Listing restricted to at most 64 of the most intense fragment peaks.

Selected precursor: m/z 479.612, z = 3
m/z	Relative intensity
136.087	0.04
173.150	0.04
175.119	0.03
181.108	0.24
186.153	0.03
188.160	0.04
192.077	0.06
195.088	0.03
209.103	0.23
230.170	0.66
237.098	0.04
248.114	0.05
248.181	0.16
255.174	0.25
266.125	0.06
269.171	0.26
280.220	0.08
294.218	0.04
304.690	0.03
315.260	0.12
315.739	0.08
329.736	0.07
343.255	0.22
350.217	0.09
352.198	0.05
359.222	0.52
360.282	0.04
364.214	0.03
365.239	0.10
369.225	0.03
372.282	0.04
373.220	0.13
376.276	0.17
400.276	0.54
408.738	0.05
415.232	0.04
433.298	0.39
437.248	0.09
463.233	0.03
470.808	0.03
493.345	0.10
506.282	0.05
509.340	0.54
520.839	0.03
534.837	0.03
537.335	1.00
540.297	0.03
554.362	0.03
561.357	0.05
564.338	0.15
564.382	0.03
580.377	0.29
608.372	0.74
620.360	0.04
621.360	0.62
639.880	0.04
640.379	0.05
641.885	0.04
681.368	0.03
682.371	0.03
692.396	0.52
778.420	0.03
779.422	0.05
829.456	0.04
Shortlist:
1. [+229.1629]-LGHAHAGMGK[+229.1629] (secure)
Intensity explained: 74%; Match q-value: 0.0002; Measured neutral mass: 1435.814 Da
Peak labels: {"b3": 537.335, "b4": 608.372, "tag ion": 230.170, "y4": 621.360, "b2": 400.276, "a3": 509.340, "y5": 692.396, "y2": 433.298, "a4": 580.377, "b3 2+": 269.171, "int(HA-CO)": 181.108, "int(HA)": 209.103, "b1": 343.255, "y1": 376.276, "y3": 564.338, "b5 2+": 373.220, "a1": 315.260, "b7 2+": 437.248, "int(GHA)": 266.125, "b6 2+": 408.738, "y6 2+": 415.232, "y6": 829.456, "a2": 372.282, "int(GH)": 195.088, "b5-H2O 2+": 364.214, "b4 2+": 304.690}

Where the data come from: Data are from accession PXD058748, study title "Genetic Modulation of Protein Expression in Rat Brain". The analysed material came from Rattus norvegicus. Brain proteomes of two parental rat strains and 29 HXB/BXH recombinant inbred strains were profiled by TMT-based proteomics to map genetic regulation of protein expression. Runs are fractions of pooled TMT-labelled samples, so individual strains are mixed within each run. Sample conditions: material: whole brain. The digest was prepared with trypsin. Run on Orbitrap Fusion, fragmented with HCD.